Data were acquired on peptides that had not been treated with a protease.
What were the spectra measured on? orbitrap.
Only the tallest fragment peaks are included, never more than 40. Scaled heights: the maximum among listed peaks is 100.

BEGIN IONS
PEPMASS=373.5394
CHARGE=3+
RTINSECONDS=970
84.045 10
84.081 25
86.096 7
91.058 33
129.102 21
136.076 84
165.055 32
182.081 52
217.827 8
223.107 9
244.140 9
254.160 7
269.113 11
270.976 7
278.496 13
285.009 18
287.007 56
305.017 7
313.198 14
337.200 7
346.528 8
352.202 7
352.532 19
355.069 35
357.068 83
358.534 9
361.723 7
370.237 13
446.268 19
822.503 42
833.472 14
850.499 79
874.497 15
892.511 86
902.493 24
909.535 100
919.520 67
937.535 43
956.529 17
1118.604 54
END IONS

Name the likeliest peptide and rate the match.
1. RSKPRPQSY (99%)

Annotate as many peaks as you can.
- a(8), 909.535
- immonium Y, 136.076
- b(7), 850.499
- b(8)-H2O, 919.520
- precursor, 1118.604
- y(1), 182.081
- b(8), 937.535
- a(7), 822.503
- immonium K-NH3, 84.081
- b(5)^2, 313.198
- b(7)-NH3, 833.472
- y(2), 269.113
- immonium Q-NH3, 84.045
- b(2), 244.140
- b(6)^2, 361.723

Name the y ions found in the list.
y1 and y2.

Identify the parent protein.
Rho guanine nucleotide exchange factor 26 (ARHGEF26, Q96DR7), residues 32 to 40.

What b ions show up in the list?
b2, b5, b6, b7 and b8.

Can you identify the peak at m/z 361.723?
m/z 361.723 is b(6)^2: the first 6 residues (RSKPRP), charge 2+.